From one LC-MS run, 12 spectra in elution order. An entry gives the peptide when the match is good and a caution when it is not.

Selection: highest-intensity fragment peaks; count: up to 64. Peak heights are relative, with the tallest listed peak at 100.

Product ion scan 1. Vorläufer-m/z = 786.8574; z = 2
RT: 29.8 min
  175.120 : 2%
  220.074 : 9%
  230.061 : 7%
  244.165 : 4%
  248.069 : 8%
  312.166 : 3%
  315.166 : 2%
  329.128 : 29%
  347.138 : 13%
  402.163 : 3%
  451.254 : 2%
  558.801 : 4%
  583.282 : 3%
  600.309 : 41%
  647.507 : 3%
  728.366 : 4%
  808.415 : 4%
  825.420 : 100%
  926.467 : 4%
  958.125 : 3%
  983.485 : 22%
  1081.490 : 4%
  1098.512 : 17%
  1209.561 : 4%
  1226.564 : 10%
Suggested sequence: C(+57.02)SVQDGTPGAP(+15.99)GTPGR
Confidence in the match: tentative, 60%
Lower-ranked matches: C(+57.02)SVQDGTPGAPGTP(+15.99)GR [speculative, 10%]; none of these [speculative, 30%]
These differ only in where the modification sits.
Interpreted peaks under the best match:
y1 175.12
a2 220.07
b2-H2O 230.06
b2 248.07
y3-NH3 312.17
int. SVQ 315.17
b3-H2O 329.13
b3 347.14
int. QDGT 402.16
y6-NH3 583.28
y6 600.31
y8 728.37
y9 825.42
y10 926.47
y11 983.49
y12-NH3 1081.49
y12 1098.51
y13-NH3 1209.56
y13 1226.56

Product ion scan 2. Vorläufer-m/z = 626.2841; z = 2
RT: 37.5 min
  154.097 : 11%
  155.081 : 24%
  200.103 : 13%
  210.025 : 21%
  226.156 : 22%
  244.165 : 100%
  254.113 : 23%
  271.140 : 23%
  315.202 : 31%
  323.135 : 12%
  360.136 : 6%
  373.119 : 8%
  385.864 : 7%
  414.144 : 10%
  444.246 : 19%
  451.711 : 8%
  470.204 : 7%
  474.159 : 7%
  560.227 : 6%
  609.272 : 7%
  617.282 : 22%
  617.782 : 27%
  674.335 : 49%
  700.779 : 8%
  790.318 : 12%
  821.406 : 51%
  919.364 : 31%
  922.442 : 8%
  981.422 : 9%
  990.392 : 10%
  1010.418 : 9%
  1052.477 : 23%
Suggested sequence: QAAC(+57.02)FTEEAPK
Confidence in the match: firm, 99%
Lower-ranked matches: none
Molecular formula: C53H82N14O19S
Precursor mass error: -5.2 ppm
Cleavage: one end was not made by the enzyme
Interpreted peaks:
b2 200.10
y2-H2O 226.16
y2 244.17
b3-NH3 254.11
b3 271.14
y3 315.20
b4-NH3 414.14
y4 444.25
b5-H2O 560.23
precursor-H2O++ 617.28
precursor-NH3++ 617.78
y6 674.34
b7-H2O 790.32
y7 821.41
b8-H2O 919.36
y8 981.42
b9-H2O 990.39
y9 1052.48

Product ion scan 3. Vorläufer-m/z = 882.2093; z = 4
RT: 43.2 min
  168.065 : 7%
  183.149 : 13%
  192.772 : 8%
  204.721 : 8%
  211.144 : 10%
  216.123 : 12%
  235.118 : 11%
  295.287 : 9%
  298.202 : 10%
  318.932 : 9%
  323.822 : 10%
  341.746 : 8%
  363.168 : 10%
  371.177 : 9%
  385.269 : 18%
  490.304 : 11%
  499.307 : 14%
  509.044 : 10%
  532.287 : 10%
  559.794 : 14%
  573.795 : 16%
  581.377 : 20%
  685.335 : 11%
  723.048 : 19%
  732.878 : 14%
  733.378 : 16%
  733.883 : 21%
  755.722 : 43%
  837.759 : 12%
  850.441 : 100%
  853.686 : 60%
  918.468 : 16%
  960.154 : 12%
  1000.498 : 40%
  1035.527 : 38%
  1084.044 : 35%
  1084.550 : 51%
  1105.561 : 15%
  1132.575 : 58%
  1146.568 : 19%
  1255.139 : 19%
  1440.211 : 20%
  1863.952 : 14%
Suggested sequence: IPPSIHPLC(+57.02)PFPPPHHPHPYPRPHGHGPPPR at M+3
Confidence in the match: good, 90%
Lower-ranked matches: none
Molecular formula: C166H236N50O35S
Interpreted peaks:
a2 183.15
b2 211.14
int. PLC(+57.02) 371.18
b5-H2O 490.30
int. PPSIH 532.29
y13++ 732.88
y13++ iso1 733.38
y13++ iso2 733.88
y16++ 918.47
y25+++ 960.15
y18++ 1035.53
y19++ 1084.04
b29+++ 1084.55
y20++ 1132.58

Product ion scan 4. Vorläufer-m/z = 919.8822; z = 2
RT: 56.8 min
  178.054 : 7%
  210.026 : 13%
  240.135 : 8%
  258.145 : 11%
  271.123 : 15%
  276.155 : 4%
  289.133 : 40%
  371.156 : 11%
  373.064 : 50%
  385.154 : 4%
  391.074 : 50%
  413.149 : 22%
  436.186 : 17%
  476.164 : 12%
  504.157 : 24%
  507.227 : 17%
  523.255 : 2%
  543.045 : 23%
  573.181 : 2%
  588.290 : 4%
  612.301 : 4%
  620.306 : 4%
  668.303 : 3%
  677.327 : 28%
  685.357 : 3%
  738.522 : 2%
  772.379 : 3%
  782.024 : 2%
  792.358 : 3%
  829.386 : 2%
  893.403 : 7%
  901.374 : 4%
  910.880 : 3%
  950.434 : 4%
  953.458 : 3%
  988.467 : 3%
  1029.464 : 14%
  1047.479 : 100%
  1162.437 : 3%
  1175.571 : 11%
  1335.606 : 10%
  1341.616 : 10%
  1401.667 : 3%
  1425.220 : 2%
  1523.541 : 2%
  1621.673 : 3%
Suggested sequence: C(+39.99)SC(+57.02)IC(+57.02)KPGTDGLAC(+57.02)EK
Confidence in the match: fair, 75%
Lower-ranked matches: none of these [speculative, 25%]
Interpreted peaks:
y2-H2O 258.15
y2 276.16
int. C(+57.02)K 289.13
int. PGTD 371.16
b3-H2O 373.06
b3 391.07
y3 436.19
a4 476.16
b4 504.16
y4 507.23
y11++ 588.29
y5 620.31
y12++ 668.30
y6 677.33
y7 792.36
y8 893.40
precursor-H2O++ 910.88
y9 950.43
y10-H2O 1029.46
y10 1047.48
b10 1162.44
y11 1175.57
y12 1335.61

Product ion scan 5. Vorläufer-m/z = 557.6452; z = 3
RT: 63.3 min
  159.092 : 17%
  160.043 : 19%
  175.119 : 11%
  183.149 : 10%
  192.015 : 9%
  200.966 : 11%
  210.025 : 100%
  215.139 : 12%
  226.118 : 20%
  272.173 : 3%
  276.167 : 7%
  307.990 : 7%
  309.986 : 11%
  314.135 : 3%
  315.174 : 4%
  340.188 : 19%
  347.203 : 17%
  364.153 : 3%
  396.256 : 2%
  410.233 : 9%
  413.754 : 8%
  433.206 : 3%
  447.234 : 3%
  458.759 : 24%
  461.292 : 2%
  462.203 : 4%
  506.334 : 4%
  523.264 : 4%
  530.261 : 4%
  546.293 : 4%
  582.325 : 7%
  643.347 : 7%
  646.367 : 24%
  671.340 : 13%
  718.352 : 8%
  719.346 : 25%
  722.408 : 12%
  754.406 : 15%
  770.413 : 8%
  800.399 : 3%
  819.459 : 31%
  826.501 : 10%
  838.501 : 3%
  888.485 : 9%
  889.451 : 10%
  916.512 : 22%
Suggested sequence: ATNKPLEPPSEFIVK at M+1
Confidence in the match: good, 85%
Lower-ranked matches: none of these [speculative, 15%]
Molecular formula: C77H124N18O23
Interpreted peaks:
int. PSE 314.14
int. PLE 340.19
y7++ 410.23
y8++ 458.76
y4 506.33
int. PPSEFI 671.34
y6 722.41
b7 754.41
y7 819.46
y8 916.51

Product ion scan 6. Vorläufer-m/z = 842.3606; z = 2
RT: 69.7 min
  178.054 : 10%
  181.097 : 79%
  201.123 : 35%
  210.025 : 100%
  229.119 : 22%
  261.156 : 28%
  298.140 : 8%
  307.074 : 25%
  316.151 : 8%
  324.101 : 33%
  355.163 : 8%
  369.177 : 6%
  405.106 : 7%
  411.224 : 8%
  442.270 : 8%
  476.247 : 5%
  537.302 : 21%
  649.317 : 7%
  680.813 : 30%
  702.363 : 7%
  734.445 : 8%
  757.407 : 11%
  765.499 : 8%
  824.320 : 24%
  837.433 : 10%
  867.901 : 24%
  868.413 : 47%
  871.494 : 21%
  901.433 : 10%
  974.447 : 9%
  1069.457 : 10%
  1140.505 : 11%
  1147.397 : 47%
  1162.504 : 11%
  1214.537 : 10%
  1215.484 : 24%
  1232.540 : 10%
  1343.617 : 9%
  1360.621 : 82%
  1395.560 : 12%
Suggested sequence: YC(+57.02)PTTC(+57.02)GVADYLNK, carrying a sodium ion in place of a proton (+21.982 Da) at an undetermined site
Confidence in the match: tentative, 40%
Lower-ranked matches: none of these [tentative, 60%]
Interpreted peaks:
y2 261.16
b2 324.10
y4 537.30
y12++ 680.81
y8 901.43
b10 1147.40
y10 1162.50
y12-NH3 1343.62
y12 1360.62

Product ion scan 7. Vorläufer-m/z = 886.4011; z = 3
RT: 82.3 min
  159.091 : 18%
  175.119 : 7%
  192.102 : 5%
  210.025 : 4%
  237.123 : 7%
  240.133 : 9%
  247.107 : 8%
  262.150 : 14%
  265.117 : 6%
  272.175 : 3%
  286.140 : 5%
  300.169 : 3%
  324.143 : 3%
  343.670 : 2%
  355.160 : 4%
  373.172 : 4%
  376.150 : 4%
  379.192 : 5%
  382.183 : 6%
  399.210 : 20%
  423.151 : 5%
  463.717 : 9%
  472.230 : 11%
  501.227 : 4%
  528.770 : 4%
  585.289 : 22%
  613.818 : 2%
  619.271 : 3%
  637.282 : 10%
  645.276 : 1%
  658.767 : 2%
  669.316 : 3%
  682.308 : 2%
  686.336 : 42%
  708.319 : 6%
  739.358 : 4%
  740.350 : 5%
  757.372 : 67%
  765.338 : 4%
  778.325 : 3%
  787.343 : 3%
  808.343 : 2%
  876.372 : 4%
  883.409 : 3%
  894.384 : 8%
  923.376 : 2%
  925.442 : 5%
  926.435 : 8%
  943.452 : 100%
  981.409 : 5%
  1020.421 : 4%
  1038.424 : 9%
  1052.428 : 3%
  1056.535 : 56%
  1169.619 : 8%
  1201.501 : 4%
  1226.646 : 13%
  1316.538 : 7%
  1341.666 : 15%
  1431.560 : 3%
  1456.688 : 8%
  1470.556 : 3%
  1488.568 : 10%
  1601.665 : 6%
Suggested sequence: YTEKDAGESGYDN(+0.98)GIIWATWHSR
Confidence in the match: firm, 99%
Lower-ranked matches: none
Molecular formula: C118H165N31O40
Precursor mass error: -0.6 ppm
Interpreted peaks:
imm W 159.09
y1 175.12
a2 237.12
b2-H2O 247.11
y2 262.15
b2 265.12
int. IW-CO 272.18
int. N(+0.98)GI 286.14
int. IW 300.17
int. WH 324.14
y5++ 343.67
int. EKD-H2O 355.16
int. EKD 373.17
b3-H2O 376.15
y6++ 379.19
y3-NH3 382.18
y3 399.21
int. SGYD 423.15
y7-NH3++ 463.72
y7++ 472.23
y8++ 528.77
y4 585.29
y10++ 613.82
b5-H2O 619.27
b5 637.28
b12++ 658.77
y5-NH3 669.32
y5 686.34
b6 708.32
y6-H2O 739.36
y6-NH3 740.35
y6 757.37
b7 765.34
b8-H2O 876.37
b8 894.38
y7-H2O 925.44
y7-NH3 926.44
y7 943.45
b9 981.41
b10-H2O 1020.42
b10 1038.42
y8 1056.54
y9 1169.62
b11 1201.50
y10 1226.65
b12 1316.54
y11 1341.67
b13 1431.56
y12 1456.69
b14-H2O 1470.56
b14 1488.57
b15 1601.67

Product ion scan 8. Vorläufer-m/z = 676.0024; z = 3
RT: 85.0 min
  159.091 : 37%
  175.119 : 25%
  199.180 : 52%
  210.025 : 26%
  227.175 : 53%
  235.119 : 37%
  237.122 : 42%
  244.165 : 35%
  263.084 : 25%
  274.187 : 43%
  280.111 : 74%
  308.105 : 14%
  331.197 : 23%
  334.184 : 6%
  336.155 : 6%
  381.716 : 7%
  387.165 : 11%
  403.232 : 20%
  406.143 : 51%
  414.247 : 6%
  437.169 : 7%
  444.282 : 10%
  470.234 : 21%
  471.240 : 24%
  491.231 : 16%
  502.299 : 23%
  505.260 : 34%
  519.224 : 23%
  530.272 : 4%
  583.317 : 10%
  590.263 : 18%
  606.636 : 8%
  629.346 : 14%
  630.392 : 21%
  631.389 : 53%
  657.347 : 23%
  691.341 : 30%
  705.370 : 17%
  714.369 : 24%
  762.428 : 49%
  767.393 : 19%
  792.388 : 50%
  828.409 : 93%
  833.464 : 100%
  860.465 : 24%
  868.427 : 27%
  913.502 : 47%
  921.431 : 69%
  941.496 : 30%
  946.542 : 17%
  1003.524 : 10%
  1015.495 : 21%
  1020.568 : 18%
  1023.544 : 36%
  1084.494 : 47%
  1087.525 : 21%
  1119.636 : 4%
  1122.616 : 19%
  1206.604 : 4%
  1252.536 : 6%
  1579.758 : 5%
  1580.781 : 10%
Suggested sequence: GRVTGWGNLYETWSSSPK at M+1
Confidence in the match: firm, 99%
Lower-ranked matches: none
Molecular formula: C91H133N25O28
Interpreted peaks:
imm W 159.09
y2 244.17
y3 331.20
b4 414.25
y5 505.26
b6 657.35
y6 691.34
b7 714.37
y7 792.39
b8 828.41
a9 913.50
y8 921.43
b9 941.50
y9 1084.49
b10-NH3 1087.53

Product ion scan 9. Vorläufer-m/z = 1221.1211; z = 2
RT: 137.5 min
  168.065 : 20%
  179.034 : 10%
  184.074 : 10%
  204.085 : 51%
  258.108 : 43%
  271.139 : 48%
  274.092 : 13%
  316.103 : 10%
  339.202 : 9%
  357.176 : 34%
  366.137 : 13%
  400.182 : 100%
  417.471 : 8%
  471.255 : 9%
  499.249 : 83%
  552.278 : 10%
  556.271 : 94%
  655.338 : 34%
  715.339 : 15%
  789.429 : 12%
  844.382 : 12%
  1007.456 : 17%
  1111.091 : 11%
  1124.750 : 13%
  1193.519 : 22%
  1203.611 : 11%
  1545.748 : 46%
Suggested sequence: (+43.01)-VQEVGVLQPAAISVYEYYNQK
Confidence in the match: good, 90%
Lower-ranked matches: none
Molecular formula: C111H169N27O35
Precursor mass error: +0.1 ppm
Interpreted peaks:
int. QE 258.11
b2 271.14
int. LQP 339.20
int. QEV 357.18
b3 400.18
a4 471.26
b4 499.25
y4 552.28
b5 556.27
b6 655.34
y5 715.34
y6 844.38
y13 1545.75

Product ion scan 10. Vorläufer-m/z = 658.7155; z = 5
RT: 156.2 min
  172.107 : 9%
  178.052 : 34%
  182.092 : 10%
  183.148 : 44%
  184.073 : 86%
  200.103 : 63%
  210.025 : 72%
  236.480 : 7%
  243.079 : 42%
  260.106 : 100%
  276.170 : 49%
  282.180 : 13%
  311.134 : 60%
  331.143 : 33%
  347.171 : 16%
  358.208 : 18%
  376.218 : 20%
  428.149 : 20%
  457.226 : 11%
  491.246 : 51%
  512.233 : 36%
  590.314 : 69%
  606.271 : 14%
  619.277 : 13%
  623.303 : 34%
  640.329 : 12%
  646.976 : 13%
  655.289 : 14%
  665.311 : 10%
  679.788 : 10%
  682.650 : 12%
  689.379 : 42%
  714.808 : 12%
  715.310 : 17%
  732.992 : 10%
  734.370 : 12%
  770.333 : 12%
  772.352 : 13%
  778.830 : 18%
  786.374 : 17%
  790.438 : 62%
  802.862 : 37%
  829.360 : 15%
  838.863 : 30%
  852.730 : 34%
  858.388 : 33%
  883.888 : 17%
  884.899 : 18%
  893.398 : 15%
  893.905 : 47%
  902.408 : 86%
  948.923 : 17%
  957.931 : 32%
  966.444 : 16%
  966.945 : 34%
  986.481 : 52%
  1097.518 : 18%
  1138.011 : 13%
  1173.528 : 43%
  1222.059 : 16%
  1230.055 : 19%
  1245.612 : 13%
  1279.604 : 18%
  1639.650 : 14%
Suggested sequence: MQAQFKPLADDLQAQMEQLFQTVVDQTK + a calcium ion in place of two protons (+37.947 Da) (site open)
Confidence in the match: good, 90%
Lower-ranked matches: none
Interpreted peaks:
int. QA-CO 172.11
int. QA 200.10
b2-NH3 243.08
b2 260.11
int. FK 276.17
int. PLA 282.18
b3 331.14
int. AQF 347.17
y3-H2O 358.21
y3 376.22
y4 491.25
int. PLADD 512.23
y5 590.31
b5 606.27
b11++ 623.30
y6 689.38
b6 734.37
y7 790.44
y13++ 802.86
y14-NH3++ 858.39
y15-H2O++ 893.40
y15-NH3++ 893.91
y15++ 902.41
y16-NH3++ 957.93
y16++ 966.44
y16++ iso1 966.95
y19++ 1138.01
y20++ 1173.53
y21++ 1230.06
b11 1245.61

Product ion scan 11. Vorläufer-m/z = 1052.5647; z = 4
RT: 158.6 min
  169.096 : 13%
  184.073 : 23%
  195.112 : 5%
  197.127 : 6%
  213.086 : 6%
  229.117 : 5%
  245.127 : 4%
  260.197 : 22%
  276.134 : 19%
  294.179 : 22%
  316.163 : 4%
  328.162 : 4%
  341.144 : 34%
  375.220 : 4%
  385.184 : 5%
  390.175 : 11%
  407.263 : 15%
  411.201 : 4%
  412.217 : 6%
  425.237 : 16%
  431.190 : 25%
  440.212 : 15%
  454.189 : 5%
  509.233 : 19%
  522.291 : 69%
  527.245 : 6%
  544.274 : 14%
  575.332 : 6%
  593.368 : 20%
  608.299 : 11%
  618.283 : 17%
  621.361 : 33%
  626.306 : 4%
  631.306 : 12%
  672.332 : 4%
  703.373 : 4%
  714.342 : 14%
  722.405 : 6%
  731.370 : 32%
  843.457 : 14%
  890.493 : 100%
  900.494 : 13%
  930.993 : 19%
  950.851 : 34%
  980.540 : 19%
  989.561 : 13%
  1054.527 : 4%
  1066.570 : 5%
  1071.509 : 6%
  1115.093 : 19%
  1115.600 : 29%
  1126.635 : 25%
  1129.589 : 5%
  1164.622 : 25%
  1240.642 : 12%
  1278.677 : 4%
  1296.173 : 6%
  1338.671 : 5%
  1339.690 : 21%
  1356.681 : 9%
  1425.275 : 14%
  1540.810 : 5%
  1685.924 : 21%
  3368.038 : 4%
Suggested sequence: FQNIDLPDQVSVPPVIDVPAFDLPFTTLHVPAFSIDLK at M+2
Confidence in the match: good, 90%
Lower-ranked matches: none
Molecular formula: C199H302N44O56
Interpreted peaks:
int. PA 169.10
int. PP 195.11
int. VP 197.13
int. PD 213.09
int. ID 229.12
int. PF 245.13
y2 260.20
b2 276.13
int. VPP 294.18
int. PAF 316.16
int. PDQ 341.14
y3 375.22
b3 390.18
int. PPVI 407.26
int. PVID 425.24
int. PAFD 431.19
int. PDQV 440.21
int. PPVID 522.29
int. PDQVS 527.25
int. PAFDL 544.27
y5 575.33
b5 618.28
int. PPVIDV 621.36
int. PAFSID 631.31
a6 703.37
b6-NH3 714.34
y6 722.41
b6 731.37
y15++ 843.46
y8 890.49
y9 989.56
y19++ 1066.57
b9 1071.51
y20++ 1115.09
y20++ iso1 1115.60
y10 1126.64
y21++ 1164.62
y23++ 1278.68
b12-H2O 1338.67
b12 1356.68
y26++ 1425.28
y15 1685.92

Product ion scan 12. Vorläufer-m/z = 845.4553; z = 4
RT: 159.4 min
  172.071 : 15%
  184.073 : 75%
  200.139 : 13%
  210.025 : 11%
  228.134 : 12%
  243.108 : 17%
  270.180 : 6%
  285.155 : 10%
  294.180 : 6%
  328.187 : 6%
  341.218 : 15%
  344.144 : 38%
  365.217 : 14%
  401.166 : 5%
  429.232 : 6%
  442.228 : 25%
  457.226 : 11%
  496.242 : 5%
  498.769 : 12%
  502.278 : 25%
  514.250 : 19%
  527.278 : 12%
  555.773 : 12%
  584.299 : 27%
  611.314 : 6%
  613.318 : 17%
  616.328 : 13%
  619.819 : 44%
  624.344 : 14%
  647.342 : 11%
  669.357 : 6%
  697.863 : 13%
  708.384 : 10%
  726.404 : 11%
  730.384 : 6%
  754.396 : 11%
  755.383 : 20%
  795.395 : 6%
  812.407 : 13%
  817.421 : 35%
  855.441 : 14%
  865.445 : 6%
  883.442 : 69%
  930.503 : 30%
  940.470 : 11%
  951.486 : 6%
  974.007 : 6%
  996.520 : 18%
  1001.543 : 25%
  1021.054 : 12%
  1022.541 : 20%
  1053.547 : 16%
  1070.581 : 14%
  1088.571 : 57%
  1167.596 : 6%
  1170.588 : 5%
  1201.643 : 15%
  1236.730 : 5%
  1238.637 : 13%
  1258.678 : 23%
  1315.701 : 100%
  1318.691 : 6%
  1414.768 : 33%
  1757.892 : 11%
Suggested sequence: KHGSTIMGAIGNAVGLIDDLVGGLSALSDLHAFK at M+1
Confidence in the match: firm, 99%
Lower-ranked matches: none
Molecular formula: C149H245N41O46S
Interpreted peaks:
int. GN 172.07
int. AVG 228.13
int. GNA 243.11
int. VGL 270.18
int. IGN 285.16
y2 294.18
int. DLV 328.19
int. AVGL 341.22
int. IDD 344.14
y3 365.22
int. LSDL 429.23
b9++ 442.23
int. LIDD 457.23
b10++ 498.77
y4 502.28
b11++ 527.28
b12++ 584.30
b13-NH3++ 611.31
b13++ 619.82
b6 624.34
b14++ 669.36
b15++ 697.86
y6 730.38
b16++ 754.40
b7 755.38
b8 812.41
y7 817.42
b9-H2O 865.45
b9 883.44
y8 930.50
b20-NH3++ 974.01
b10 996.52
y9 1001.54
y20++ 1021.05
b11 1053.55
y21++ 1070.58
y10 1088.57
b12 1167.60
y11 1201.64
b13 1238.64
y12 1258.68
y13 1315.70
y14 1414.77
y17 1757.89

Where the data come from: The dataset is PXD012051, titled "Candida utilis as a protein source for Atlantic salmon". Origin (species): Salmo salar. Conditions of this sample: material: blood plasma. The sample was digested using trypsin. Measurements were performed with Q Exactive as the instrument.